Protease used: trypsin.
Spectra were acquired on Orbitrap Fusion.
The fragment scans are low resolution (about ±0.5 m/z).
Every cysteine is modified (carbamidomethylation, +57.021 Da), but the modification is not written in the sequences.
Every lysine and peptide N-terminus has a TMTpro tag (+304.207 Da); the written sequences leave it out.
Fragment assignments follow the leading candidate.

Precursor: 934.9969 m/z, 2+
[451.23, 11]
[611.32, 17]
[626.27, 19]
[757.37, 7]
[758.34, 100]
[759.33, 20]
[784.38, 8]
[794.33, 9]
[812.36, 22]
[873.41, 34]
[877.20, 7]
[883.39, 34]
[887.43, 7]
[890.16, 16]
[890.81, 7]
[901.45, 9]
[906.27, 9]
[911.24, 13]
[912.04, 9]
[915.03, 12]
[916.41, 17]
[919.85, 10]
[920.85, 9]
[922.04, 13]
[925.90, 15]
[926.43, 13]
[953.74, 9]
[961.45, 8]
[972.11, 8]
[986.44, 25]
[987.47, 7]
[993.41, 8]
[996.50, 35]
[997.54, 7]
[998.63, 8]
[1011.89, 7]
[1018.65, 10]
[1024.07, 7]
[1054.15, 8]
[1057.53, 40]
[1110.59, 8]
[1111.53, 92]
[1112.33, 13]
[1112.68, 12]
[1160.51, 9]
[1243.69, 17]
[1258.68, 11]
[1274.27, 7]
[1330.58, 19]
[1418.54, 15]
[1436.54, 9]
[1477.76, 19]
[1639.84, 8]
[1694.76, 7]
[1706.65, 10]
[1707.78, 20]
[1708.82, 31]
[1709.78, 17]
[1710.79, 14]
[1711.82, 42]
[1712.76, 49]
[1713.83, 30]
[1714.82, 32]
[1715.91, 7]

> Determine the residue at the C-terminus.
Lysine, written K.

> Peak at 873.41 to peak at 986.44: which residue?
Taking the difference yields 113.03, in agreement with leucine or isoleucine (L/I), residue mass 113.08.

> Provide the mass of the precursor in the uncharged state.
From (m/z − 1.00728) × 2 we get 1867.979 Da.

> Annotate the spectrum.
y1 451.23; y2 611.32; y3 758.34; y4 873.41; y5 986.44; y6 1057.53; y7 1243.69; y8 1330.58; y9 1477.76; b3 626.27; b4 812.36; b5 883.39; b6 996.50; b7 1111.53; b8 1258.68; b9 1418.54; b4-H2O 794.33; a4 784.38; parent-H2O++ 925.90; y3 M+1 759.33; y5 M+1 987.47; b6 M+1 997.54; b7 M+1 1112.33

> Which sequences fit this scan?
SFSWALDFCK
ID confidence: fairly confident, 85%
Other possibilities: FSSWALDFCK (doubtful, 15%)